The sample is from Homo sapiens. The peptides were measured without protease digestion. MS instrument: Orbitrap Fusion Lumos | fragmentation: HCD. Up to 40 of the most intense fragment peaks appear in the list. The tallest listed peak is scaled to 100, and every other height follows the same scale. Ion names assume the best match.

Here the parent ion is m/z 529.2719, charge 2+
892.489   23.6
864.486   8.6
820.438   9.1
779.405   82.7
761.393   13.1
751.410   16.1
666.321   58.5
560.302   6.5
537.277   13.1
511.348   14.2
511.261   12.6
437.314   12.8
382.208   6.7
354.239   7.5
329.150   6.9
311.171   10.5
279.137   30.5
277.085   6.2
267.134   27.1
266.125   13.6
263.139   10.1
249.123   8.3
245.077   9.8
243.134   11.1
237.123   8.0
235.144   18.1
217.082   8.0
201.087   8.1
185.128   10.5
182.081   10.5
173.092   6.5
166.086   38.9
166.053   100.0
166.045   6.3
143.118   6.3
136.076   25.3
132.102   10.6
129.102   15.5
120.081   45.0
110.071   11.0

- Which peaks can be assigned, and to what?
  - 166.053: y(1) +M[Oxidation]
- 279.137: y(2) +I
- 266.125: b(2) +HQ
- 537.277: b(5) +SAL
- 666.321: b(6) +E
- 779.405: b(7) +L
- 892.489: b(8) +I
- 761.393: b(7)-H2O
- 751.410: a(7)
- 185.128: internal AL
- 243.134: internal LE
- 110.071: imm(H)

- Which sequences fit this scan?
  HQSALELIM[Oxidation]
Conf.: 0.99

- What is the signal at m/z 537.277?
  m/z 537.277 is assigned as b(5), that is, the first 5 residues (HQSAL), charge 1+.

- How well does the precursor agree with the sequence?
  Compared with the calculated m/z (529.2710), the error amounts to +1.8 ppm.

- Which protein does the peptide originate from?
  FGFR1 oncogene partner 2 (FGFR1OP2, Q9NVK5), residues 93 to 101.